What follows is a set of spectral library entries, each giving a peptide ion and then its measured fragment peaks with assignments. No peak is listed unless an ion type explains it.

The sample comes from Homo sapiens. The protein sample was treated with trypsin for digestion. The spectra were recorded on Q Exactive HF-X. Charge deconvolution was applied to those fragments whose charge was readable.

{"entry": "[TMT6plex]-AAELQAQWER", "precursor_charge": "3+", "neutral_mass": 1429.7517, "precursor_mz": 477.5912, "mz_values": [101.07, 102.05, 158.09, 159.09, 175.12, 230.17, 301.21, 304.16, 344.25, 372.24, 473.29, 490.24, 501.29, 601.27, 614.38, 618.30, 689.34, 742.43, 800.37, 817.40], "intensity_values": [17.7, 12.1, 5.1, 9.5, 35.3, 59.8, 9.0, 5.7, 5.3, 22.5, 14.0, 16.6, 100.0, 6.8, 34.0, 10.2, 28.8, 5.2, 8.7, 5.3], "ion": ["immonium Q", "immonium E", "y1-NH3", "immonium W", "y1", "tag ion", "b1", "y2", "a2", "b2", "a3", "y3", "b3", "y4-NH3", "b4", "y4", "y5", "b5", "y6-NH3", "y6"]}
Reliability: 99%

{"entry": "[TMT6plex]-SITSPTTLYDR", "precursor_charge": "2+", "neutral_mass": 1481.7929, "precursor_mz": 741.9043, "mz_values": [112.09, 136.08, 158.09, 175.12, 230.17, 273.12, 289.21, 317.20, 402.29, 430.29, 436.18, 531.34, 600.36, 618.37, 732.90, 816.46, 865.45, 899.51, 917.52, 952.47, 1053.52, 1308.69, 1482.80], "intensity_values": [3.2, 6.1, 2.2, 41.6, 48.5, 2.7, 3.4, 10.8, 3.8, 5.2, 3.6, 5.3, 3.1, 10.0, 3.5, 2.9, 5.3, 5.0, 4.9, 4.5, 8.5, 4.9, 100.0], "ion": ["immonium R-NH3", "immonium Y", "y1-NH3", "y1", "tag ion", "y2-NH3", "a1", "b1", "a2", "b2", "y3-NH3", "b3", "b4-H2O", "b4", "parent-H2O 2+", "b6", "y7", "b7-H2O", "b7", "y8", "y9", "b10", "parent"]}
Reliability: 99%